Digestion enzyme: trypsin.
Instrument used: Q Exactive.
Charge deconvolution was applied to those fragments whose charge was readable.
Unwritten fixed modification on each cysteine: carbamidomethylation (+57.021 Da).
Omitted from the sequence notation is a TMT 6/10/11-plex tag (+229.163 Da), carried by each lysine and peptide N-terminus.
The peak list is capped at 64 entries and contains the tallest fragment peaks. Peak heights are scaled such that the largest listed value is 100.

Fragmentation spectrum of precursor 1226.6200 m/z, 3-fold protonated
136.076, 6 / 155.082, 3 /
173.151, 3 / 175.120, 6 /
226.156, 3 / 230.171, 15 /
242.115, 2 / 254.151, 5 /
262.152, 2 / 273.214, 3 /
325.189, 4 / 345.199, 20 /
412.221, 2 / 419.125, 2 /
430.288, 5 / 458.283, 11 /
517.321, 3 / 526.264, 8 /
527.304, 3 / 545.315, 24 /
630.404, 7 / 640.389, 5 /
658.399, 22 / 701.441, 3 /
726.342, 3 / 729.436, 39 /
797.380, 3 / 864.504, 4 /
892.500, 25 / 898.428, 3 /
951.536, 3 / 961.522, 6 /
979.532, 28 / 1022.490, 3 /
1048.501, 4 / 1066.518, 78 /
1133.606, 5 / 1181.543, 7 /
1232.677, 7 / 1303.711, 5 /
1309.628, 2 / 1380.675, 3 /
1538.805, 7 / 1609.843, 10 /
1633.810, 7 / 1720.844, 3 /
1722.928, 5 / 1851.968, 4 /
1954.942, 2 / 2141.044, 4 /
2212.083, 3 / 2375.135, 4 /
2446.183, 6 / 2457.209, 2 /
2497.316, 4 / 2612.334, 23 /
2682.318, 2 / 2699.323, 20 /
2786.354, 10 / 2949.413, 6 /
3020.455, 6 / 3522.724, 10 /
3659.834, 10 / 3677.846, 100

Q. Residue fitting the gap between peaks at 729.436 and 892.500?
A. That is a gap of 163.064, so it matches tyrosine (Y) (residue mass 163.063).

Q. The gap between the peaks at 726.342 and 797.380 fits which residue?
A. The two peaks differ by 71.038; this matches alanine (A), residue mass 71.037.

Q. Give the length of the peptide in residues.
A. A total of 30 residues.

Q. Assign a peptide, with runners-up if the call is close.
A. DLSLAYSPGVAYACEEIAKDPATAAEYTSR
ID confidence: very high, 99%

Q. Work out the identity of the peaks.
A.
mz,ion
175.120,y1
262.152,y2
526.264,y4
726.342,y6
797.380,y7
898.428,y8
1066.518,y10
1181.543,y11
1538.805,y12
1609.843,y13
1722.928,y14
1851.968,y15
2141.044,y17
2212.083,y18
2375.135,y19
2446.183,y20
2699.323,y23
2786.354,y24
2949.413,y25
3020.455,y26
345.199,b1
458.283,b2
545.315,b3
658.399,b4
729.436,b5
892.500,b6
979.532,b7
1133.606,b9
1232.677,b10
1303.711,b11
2497.316,b19
2612.334,b20
1048.501,y10-18
2682.318,y23-17
527.304,b3-18
640.389,b4-18
961.522,b7-18
430.288,a2
517.321,a3
630.404,a4
701.441,a5
864.504,a6
951.536,a7
3677.846,parent
155.082,int PG
242.115,int SPG
254.151,int PGV
325.189,int PGVA
412.221,int PATAA
419.125,int CEE
136.076,imm(Y)
230.171,cleaved tag

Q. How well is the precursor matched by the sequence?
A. The calculated m/z comes out at 1226.6185, for an error of +1.2 ppm.

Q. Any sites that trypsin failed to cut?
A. 1, on the C-terminal side of K19.

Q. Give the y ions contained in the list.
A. y1, y2, y4, y6, y7, y8, y10, y11, y12, y13, y14, y15, y17, y18, y19, y20, y23, y24, y25 and y26.